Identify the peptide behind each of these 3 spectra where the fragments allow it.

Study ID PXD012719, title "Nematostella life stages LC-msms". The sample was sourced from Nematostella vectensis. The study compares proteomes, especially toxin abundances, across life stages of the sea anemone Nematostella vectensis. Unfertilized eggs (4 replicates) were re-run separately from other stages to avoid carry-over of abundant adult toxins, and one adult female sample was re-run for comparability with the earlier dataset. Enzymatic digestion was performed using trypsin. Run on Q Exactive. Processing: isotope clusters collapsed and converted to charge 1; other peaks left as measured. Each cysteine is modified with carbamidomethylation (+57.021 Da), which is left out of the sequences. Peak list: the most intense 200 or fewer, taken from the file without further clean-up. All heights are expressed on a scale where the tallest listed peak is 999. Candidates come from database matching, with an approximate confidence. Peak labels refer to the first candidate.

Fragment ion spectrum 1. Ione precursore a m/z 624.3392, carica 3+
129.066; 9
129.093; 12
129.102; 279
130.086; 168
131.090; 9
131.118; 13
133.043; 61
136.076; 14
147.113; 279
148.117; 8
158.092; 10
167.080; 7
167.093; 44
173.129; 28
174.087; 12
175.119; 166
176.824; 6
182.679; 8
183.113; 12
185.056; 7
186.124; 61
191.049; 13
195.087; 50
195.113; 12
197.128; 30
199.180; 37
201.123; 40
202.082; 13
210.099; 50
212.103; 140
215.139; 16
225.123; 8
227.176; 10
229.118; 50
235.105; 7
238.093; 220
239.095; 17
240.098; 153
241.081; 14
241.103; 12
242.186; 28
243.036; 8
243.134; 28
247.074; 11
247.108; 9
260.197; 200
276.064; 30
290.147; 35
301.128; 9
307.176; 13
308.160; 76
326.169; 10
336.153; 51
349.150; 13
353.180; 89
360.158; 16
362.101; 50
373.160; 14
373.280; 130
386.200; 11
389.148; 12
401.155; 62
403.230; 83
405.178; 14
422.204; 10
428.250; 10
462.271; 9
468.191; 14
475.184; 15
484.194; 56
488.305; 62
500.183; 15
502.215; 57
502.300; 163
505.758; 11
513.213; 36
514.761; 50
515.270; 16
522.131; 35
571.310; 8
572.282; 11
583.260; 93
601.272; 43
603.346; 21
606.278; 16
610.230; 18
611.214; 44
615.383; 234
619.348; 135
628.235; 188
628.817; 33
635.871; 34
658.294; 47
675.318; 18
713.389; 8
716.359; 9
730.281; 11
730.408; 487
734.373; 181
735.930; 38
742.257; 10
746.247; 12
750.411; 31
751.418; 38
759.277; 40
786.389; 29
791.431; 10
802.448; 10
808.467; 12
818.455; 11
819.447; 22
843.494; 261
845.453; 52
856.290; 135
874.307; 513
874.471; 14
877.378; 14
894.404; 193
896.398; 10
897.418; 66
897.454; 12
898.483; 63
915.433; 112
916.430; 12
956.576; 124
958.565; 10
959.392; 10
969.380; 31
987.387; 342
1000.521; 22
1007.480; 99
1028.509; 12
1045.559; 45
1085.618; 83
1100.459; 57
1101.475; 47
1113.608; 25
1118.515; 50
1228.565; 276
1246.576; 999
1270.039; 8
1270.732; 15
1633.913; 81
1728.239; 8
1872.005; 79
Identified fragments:
- y6, 730.41
- y7, 843.49
- y5, 615.38
- b2, 238.09
- y1, 175.12
- y4, 502.30
- y8, 956.58
- b8, 915.43
- b5-H2O, 583.26
- y9, 1085.62
- y3, 403.23
- y14, 1633.91
- b8-H2O, 897.42
- b3, 401.16
- b4-H2O, 484.19
- a2, 210.10
- b9^2, 514.76
- b6, 658.29
- b5, 601.27
- y13^2, 735.93
- y2, 290.15
- y11^2, 635.87
- b11^2, 628.82
- b7, 786.39
- a9, 1000.52
- b2 13C, 239.10
- y11, 1270.73
- immonium Y, 136.08
- a3, 373.16
- b9, 1028.51
- b8 13C, 916.43
- b9-H2O^2, 505.76
- y3-NH3, 386.20
- internal GKEI, 428.25
- y1-NH3, 158.09
- b14^2, 791.43
- y6-NH3, 713.39
Putative peptide: [Carbamyl]-GHYTVGKEIIDLVLDR
Est. probability: 0.45
Other candidates: [Carbamyl]-GHYTVGKELIDLVLDR (0.45); something else (0.10)
These differ only by I and L, which have the same mass.

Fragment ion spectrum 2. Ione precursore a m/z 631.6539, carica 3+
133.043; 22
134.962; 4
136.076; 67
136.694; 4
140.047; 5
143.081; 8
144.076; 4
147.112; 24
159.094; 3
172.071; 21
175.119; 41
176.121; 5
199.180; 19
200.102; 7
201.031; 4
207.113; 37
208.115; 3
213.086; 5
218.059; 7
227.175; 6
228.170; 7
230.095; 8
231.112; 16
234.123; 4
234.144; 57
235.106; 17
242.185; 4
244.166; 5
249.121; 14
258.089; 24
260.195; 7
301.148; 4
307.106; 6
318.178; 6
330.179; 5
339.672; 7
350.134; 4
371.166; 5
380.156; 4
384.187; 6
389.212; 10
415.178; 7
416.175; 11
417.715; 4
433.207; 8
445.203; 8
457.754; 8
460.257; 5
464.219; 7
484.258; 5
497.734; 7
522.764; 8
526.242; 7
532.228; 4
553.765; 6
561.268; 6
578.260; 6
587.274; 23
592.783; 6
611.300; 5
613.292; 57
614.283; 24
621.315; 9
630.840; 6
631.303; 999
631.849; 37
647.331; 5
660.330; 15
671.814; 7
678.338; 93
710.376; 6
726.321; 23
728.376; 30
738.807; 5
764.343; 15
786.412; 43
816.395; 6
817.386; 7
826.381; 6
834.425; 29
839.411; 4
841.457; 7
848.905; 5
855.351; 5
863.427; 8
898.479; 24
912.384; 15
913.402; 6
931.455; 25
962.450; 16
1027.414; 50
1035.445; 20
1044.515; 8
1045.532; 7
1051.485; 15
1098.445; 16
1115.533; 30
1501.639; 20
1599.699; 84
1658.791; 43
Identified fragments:
- y7, 678.34
- y2, 234.14
- b16, 1658.79
- b6, 728.38
- b10, 1115.53
- y9, 834.43
- b8, 898.48
- y1, 147.11
- immonium C(cam), 133.04
- y7-H2O, 660.33
- y11, 1051.49
- y8^2, 389.21
- y6, 621.32
- y11^2, 526.24
- y10^2, 497.73
- b7, 841.46
- y7^2, 339.67
- b6-H2O, 710.38
- y9^2, 417.72
- b2, 242.19
- internal GKD, 301.15
Putative peptide: KLEELDLGCGVGSGKDSK as its M+1 isotope
Est. probability: 0.99
Calculated mass: 1890.9357 Da
Bond coverage: 10 of 17
Residues the ladder does not order: K1-L2, E3-D6, S13-D16

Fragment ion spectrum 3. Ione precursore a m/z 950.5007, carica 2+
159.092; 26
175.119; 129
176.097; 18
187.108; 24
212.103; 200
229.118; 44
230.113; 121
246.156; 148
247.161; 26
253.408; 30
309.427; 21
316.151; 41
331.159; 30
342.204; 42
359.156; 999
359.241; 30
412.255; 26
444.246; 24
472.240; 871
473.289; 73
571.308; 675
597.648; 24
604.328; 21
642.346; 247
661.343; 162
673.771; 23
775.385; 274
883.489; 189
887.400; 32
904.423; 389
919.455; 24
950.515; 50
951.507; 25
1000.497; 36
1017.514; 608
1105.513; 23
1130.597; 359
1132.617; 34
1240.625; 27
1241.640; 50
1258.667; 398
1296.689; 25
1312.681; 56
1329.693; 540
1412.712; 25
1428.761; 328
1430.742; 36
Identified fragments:
- b3, 359.16
- b4, 472.24
- b5, 571.31
- y9, 1017.51
- y12, 1329.69
- y11, 1258.67
- y8, 904.42
- y10, 1130.60
- y13, 1428.76
- y7, 775.39
- b6, 642.35
- b2-H2O, 212.10
- b8, 883.49
- y6, 661.34
- y2, 246.16
- y1, 175.12
- b2, 230.11
- y11-NH3, 1241.64
- internal VE, 229.12
- internal VEI, 342.20
- y9-NH3, 1000.50
- y8-NH3, 887.40
- a3, 331.16
- y3, 359.24
- internal IVAQ, 412.26
- y2 13C, 247.16
- b12, 1296.69
- a4, 444.25
- y5, 604.33
Putative peptide: [Carbamyl]-SVEIVAQLIENGMNIAR
Est. probability: 0.90
Calculated mass: 1898.9884 Da
Bond coverage: 14 of 16
Residues the ladder does not order: S1-V2, M13-N14